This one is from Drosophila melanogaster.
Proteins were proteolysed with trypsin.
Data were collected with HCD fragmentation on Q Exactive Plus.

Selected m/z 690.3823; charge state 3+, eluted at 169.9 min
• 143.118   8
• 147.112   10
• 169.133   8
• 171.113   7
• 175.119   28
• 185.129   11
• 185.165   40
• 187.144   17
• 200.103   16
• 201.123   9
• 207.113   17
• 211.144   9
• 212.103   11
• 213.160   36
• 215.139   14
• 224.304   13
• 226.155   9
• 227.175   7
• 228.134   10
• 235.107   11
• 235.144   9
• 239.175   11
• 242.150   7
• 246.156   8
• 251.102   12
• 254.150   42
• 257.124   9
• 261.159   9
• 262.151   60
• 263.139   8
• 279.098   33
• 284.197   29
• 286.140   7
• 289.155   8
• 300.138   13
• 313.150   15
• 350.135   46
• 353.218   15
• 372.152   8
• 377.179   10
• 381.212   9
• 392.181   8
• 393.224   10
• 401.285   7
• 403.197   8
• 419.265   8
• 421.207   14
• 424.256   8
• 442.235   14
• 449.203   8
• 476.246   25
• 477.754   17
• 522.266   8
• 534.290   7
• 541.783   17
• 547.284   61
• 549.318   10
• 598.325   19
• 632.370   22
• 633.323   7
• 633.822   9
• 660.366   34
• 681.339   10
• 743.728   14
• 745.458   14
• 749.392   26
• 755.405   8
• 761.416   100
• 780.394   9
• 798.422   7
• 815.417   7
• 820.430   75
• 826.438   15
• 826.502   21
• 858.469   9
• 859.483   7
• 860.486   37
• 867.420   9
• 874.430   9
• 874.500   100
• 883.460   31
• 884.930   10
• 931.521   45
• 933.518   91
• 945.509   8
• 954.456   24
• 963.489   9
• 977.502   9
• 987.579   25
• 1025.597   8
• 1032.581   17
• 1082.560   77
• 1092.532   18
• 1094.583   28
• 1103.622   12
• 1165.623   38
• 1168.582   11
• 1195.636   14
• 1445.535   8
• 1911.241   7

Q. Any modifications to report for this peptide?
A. Negative.

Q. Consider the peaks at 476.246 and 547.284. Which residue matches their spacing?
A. The gap equals 71.038 and corresponds to alanine (A), which has a residue mass of 71.037.

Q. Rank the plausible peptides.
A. KINVGGDAAGAQILTLAVDSR [99%]

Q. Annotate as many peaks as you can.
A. 874.500 is y8; 761.416 is y7; 1082.560 is b12; 547.284 is y5; 262.151 is y2; 660.366 is y6; 883.460 is b10; 284.197 is int(LAV); 175.119 is y1; 987.579 is y9; 476.246 is y4; 598.325 is b13^2+; 477.754 is b11^2+; 541.783 is b12^2+; 200.103 is int(AAG); 826.438 is b9; 1195.636 is b13; 442.235 is b10^2+; 377.179 is y3; 549.318 is y10-H2O^2+; 257.124 is int(GAQ); 381.212 is y7^2+; 755.405 is b8; 286.140 is int(AVD)
Probable second peptide in the scan: YDAVLANLEFAR, charge 2, m/z 691.36; its peaks: 246.156 is y2; 279.098 is b2; 350.135 is b3; 393.224 is y3; 449.203 is b4; 522.266 is y4; 633.323 is b6; 749.392 is y6; 820.430 is y7; 933.518 is y8; 1032.581 is y9; 1103.622 is y10